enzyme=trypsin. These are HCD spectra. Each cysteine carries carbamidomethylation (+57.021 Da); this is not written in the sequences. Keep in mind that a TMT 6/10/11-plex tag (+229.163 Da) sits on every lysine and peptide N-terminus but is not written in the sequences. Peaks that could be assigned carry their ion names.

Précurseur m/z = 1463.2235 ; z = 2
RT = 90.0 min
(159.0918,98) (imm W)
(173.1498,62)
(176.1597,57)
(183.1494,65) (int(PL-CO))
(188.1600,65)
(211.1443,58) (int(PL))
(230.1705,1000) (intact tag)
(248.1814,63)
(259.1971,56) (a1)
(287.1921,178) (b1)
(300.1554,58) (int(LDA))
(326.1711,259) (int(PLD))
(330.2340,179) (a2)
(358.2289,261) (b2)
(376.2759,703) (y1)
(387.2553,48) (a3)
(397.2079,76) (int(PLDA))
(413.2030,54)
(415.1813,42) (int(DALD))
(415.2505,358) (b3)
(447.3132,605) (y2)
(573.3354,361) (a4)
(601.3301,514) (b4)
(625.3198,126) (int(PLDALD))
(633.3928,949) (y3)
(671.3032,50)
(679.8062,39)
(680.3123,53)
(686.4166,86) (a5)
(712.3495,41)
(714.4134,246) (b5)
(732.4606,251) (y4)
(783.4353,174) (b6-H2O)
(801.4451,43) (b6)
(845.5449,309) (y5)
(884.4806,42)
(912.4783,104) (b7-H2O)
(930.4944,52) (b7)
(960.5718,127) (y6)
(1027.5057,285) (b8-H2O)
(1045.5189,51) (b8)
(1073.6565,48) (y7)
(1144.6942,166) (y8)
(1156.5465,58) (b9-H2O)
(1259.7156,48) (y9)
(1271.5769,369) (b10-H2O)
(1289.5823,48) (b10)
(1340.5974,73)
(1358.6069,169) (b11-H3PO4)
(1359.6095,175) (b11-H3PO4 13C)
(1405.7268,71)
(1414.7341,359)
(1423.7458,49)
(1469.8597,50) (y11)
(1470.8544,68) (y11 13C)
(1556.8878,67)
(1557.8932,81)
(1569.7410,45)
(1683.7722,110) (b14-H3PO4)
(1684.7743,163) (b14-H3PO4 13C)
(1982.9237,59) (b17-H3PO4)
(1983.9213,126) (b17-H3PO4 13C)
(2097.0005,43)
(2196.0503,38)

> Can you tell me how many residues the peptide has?
Residues: 22.

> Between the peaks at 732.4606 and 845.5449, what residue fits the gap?
Taking the difference yields 113.0843, in agreement with leucine or isoleucine (L/I), residue mass 113.0841.

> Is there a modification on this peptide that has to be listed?
Yes, specifically phosphorylation on S11.

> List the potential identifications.
GAGWLSEDEDS[+79.9663]PLDALDLVWAK
Confidence: fairly high
Could also be: GAGWLS[+79.9663]EDEDSPLDALDLVWAK [very low]
The site of the modification is ambiguous.

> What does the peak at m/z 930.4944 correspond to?
m/z 930.4944 is assigned as b7, that is, the first 7 residues (GAGWLSE), charge 1+.